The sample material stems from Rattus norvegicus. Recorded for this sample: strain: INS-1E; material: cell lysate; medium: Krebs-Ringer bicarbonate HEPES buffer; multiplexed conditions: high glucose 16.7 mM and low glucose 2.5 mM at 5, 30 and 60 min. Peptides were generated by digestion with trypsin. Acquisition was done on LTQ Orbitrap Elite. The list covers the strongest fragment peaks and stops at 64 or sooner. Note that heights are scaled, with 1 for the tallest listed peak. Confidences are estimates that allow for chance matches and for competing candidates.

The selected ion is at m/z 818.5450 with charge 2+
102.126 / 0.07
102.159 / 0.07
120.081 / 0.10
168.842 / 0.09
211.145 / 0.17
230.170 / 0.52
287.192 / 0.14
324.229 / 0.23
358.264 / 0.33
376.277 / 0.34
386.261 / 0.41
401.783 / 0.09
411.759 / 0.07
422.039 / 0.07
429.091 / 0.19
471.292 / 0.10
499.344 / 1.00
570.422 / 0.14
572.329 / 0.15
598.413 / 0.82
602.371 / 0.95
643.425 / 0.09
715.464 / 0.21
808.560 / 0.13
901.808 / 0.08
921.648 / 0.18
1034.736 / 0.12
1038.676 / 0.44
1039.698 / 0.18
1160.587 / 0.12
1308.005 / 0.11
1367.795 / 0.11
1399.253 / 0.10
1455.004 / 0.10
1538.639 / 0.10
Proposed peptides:
1) (tmt)-GVLVPILLPEK(tmt) [secure, 99%]
Modifications: a TMT 6/10/11-plex tag on the N-terminus and a TMT 6/10/11-plex tag on K11
Formula: C73[13C]8H140N14[15N]2O18
Calculated monoisotopic mass: 1635.0741 Da
Precursor mass error: +0.8 ppm
Matched intensity: 74%
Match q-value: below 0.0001
Protein: Mannose-P-dolichol utilization defect 1 protein (Mpdu1, A6HFS6)
Position in protein: 11-21
Organism: Rattus norvegicus
Order taken from the database: P5-I6, P9-E10
Fragment annotation: internal PI (211.145), whole tag (230.170), b1 (287.192), internal PIL (324.229), a2 (358.264), y1 (376.277), b2 (386.261), b3 (499.344), a4 (570.422), b4 (598.413), y3 (602.371), y4 (715.464), b6 (808.560), b7 (921.648), y7 (1038.676)